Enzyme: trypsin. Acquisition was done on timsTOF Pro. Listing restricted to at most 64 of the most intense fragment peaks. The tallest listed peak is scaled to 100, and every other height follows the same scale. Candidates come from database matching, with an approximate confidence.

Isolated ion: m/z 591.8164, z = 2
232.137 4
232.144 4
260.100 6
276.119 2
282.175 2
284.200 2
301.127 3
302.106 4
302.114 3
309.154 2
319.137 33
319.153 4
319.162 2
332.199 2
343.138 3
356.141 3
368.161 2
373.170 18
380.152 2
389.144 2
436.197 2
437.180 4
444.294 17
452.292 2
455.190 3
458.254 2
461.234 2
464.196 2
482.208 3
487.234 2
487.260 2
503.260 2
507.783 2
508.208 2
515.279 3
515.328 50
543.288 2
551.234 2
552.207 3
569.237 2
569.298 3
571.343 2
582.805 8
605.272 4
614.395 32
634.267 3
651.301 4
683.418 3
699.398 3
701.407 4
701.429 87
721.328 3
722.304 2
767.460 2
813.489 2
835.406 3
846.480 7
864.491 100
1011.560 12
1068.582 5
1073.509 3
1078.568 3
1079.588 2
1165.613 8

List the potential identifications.
NGFYSVALVGR
Match probability: 0.99

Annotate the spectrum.
232.144 y2
301.127 b3-18
302.114 b3-17
319.137 b3
368.161 internal GFY
444.294 y4
455.190 internal GFYS
464.196 b4-18
482.208 b4
515.328 y5
551.234 b5-18
552.207 b5-17
569.237 b5
582.805 p-18^2
614.395 y6
683.418 y7-18
701.429 y7
721.328 b7-18
722.304 b7-17
835.406 b8-17
846.480 y8-18
864.491 y8
1011.560 y9
1068.582 y10

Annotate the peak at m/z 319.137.
The peak at m/z 319.137 comes from b3, that is, the first 3 residues (NGF), charge 1+.